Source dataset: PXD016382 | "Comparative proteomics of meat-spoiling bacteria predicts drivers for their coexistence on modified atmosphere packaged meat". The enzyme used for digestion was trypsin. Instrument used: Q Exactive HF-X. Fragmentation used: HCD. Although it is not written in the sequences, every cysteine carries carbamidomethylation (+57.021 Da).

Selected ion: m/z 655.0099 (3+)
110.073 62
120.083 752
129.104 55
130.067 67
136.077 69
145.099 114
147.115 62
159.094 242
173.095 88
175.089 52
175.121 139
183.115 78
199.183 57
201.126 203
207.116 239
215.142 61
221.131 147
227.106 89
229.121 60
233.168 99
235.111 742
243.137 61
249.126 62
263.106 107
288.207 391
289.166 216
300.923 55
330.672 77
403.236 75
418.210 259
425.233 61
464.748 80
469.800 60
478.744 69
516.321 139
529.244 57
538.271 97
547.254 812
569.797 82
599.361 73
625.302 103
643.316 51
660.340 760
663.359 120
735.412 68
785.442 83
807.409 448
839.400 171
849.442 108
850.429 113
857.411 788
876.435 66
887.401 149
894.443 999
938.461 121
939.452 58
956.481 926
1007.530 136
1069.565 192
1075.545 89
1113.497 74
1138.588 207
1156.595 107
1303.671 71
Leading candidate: EVLRDEDVISFIEENR (90%)
Calculated monoisotopic mass: 1961.9694 Da
Precursor error: +19.6 ppm
Bond coverage: 10 of 15
Precursor neutral mass: 1962.008 Da
Stretches of unproven order: E1-V2, L3-D7
What each peak is: imm F (120.083) | y1 (175.121) | a2 (201.126) | internal-SF-CO (207.116) | internal-IE-CO (215.142) | b2 (229.121) | internal-SF (235.111) | internal-IE (243.137) | y2 (289.166) | y5 2+ (330.672) | y3 (418.210) | b8 2+ (478.744) | y4-H2O (529.244) | y4 (547.254) | b10-H2O 2+ (569.797) | y5-NH3 (643.316) | y5 (660.340) | y6 (807.409) | b7-H2O (839.400) | b7 (857.411) | y7-H2O (876.435) | y7 (894.443) | b8-H2O (938.461) | b8-NH3 (939.452) | b8 (956.481) | y8 (1007.530) | b9 (1069.565) | b10-H2O (1138.588) | b10 (1156.595) | b11 (1303.671)